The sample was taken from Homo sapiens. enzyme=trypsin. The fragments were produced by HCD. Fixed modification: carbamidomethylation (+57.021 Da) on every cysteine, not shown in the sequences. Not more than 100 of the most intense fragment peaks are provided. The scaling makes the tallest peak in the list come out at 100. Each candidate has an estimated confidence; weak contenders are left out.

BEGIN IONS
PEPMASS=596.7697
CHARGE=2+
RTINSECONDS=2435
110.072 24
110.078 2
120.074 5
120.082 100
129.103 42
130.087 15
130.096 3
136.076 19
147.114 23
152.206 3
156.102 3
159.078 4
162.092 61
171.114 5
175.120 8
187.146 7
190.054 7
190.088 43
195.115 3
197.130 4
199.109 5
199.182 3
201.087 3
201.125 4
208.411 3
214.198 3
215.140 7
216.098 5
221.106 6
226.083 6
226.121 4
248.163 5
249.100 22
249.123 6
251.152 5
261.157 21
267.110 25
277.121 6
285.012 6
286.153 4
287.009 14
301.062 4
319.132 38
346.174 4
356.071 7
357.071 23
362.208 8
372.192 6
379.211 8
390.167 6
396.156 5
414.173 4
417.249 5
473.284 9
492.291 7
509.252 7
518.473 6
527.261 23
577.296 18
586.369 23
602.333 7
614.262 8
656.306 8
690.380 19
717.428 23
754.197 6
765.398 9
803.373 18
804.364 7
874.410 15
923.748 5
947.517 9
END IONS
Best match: [+42.0106]-FEAFEHENK (confident, 99%)
Modified residues: acetylation on the N-terminus | Chemical formula: C54H73N13O18 | Theoretical neutral mass: 1191.5197 Da | Precursor error: +4.4 ppm | Backbone bonds with an ion: 7 of 8 | Source protein: Vacuolar protein sorting-associated protein 29 (VPS29, Q9UBQ0) | Protein positions: 119-127 | Species: Homo sapiens
What each peak is:
imm. H: 110.072
imm. F: 120.082
y1-H2O+: 129.103
y1-NH3+: 130.087
y1+: 147.114
a1+: 162.092
b1+: 190.088
int. EA: 201.087
int. EH-H2O: 249.100
int. FE-CO: 249.123
y2+: 261.157
int. EH: 267.110
int. FE: 277.121
b2+: 319.132
y3-H2O+: 372.192
b3+: 390.167
int. EHE: 396.156
y4-H2O+: 509.252
y4+: 527.261
y5+: 656.306
y6+: 803.373
y7+: 874.410